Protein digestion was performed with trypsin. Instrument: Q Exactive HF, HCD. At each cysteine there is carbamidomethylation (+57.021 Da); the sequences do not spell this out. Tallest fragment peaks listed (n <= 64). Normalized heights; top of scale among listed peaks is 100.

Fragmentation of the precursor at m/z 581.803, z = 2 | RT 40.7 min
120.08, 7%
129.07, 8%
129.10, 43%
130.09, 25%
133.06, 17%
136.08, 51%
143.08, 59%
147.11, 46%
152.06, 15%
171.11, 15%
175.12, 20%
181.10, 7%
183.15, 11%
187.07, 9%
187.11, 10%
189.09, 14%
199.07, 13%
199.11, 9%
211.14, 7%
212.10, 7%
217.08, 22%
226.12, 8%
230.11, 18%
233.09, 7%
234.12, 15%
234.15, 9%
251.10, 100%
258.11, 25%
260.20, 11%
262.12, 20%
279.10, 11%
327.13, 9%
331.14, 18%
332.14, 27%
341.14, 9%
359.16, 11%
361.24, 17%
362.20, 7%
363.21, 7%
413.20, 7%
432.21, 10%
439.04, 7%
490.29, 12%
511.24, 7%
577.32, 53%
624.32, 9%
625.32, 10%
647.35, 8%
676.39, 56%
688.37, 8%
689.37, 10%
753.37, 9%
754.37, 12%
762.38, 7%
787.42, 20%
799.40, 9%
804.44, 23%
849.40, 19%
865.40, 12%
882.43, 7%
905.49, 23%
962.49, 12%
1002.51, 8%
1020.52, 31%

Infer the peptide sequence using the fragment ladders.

The precursor is at m/z 581.803, its charge is 2+, and its neutral mass is 1161.591 Da.

The y series goes from the C-terminus, and its starting value is water plus a proton (19.018):
y1 147.11: +128.09 = K
y2 260.20: +113.09 = L/I
y3 361.24: +101.04 = T
y4 490.29: +129.05 = E
y5 577.32: +87.03 = S
y6 676.39: +99.07 = V
y7 804.44: +128.05 = Q
y8 905.49: +101.05 = T
y9 1020.52: +115.03 = D
The whole peptide (MH+) lies 142.08 above the last y ion, matching tentatively A + A

b ladder as read from the N-terminus, with a proton (1.007) as the base:
b2 143.08: +142.07 = tentatively A + A
b3 258.11: +115.03 = D
b4 359.16: +101.05 = T

The steps fix <gap 142.07>DTQVSETLK, where a mass stands for residues that they leave open. Leu and Ile weigh the same, so both are written L.

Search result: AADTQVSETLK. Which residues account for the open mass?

142.07 = AA (calculated 142.074)
Peptide mass: 1161.588 Da (calculated).

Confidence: confident
Peaks accounted for:
129.10,y_1-H2O
130.09,y_1-NH3
143.08,b_2
147.11,y_1
230.11,a_3
258.11,b_3
260.20,y_2
341.14,b_4-H2O
359.16,b_4
361.24,y_3
490.29,y_4
577.32,y_5
676.39,y_6
787.42,y_7-NH3
804.44,y_7
905.49,y_8
1002.51,y_9-H2O
1020.52,y_9
Further peaks fit a co-eluting peptide: TPLSDSGVTQR (2+, m/z 580.80): y_1 175.12, b_2 199.11, y_6 647.35, y_7 762.38, y_8 849.40, y_9 962.49